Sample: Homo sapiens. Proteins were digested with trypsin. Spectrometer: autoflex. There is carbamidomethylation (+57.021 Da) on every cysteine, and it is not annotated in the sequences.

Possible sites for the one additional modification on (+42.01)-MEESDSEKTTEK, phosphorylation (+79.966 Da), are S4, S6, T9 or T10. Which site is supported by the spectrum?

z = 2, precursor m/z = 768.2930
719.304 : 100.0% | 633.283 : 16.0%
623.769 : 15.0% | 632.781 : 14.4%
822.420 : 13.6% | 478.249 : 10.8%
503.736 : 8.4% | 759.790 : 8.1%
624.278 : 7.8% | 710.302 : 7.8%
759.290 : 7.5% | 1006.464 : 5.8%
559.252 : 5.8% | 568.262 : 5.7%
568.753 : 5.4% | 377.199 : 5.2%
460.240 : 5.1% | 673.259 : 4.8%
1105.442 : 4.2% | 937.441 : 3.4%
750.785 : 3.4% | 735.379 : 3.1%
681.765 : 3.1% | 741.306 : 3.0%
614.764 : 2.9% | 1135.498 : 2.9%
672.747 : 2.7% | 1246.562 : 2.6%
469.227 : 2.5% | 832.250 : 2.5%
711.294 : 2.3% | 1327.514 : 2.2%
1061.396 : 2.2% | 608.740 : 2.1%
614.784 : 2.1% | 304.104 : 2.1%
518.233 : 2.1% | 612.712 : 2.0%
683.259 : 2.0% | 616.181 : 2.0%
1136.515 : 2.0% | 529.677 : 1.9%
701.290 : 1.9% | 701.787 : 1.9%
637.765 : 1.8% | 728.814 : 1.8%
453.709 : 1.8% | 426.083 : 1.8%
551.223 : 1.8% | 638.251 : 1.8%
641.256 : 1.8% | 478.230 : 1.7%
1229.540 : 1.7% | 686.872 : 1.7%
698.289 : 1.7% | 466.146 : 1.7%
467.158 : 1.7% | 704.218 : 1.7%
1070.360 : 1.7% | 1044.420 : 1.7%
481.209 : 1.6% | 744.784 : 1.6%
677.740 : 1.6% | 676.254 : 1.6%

Answer: S4 ((+42.01)-MEES(+79.97)DSEKTTEK). The ion evidence from y8(2+) at 469.227, y7 at 822.420 and y8 at 937.441 matches a modified S4 and not a modification on S6. Agreement with y4 at 478.249, y7 at 822.420 and y8 at 937.441 is found for S4 but not for T9. S4 accounts for y3 at 377.199, y4 at 478.249 and y7 at 822.420, which T10 cannot do.

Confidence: very high
Fragment assignments: {"y3": 377.199, "y4-H2O": 460.240, "y8(2+)": 469.227, "y4": 478.249, "y9-H3PO4(2+)": 503.736, "b8(2+)": 529.677, "y10-H3PO4(2+)": 568.262, "y10-NH3(2+)": 608.740, "b5-H3PO4": 616.181, "y11-H3PO4(2+)": 632.781, "y11-H3PO4(2+) 13C": 633.283, "y11-NH3(2+)": 673.259, "y11(2+)": 681.765, "precursor-H3PO4(2+)": 719.304, "y6": 735.379, "precursor-H2O(2+)": 759.290, "precursor-NH3(2+)": 759.790, "y7": 822.420, "y8": 937.441, "y9-H3PO4": 1006.464, "b9-H3PO4": 1061.396, "y10-H3PO4": 1135.498}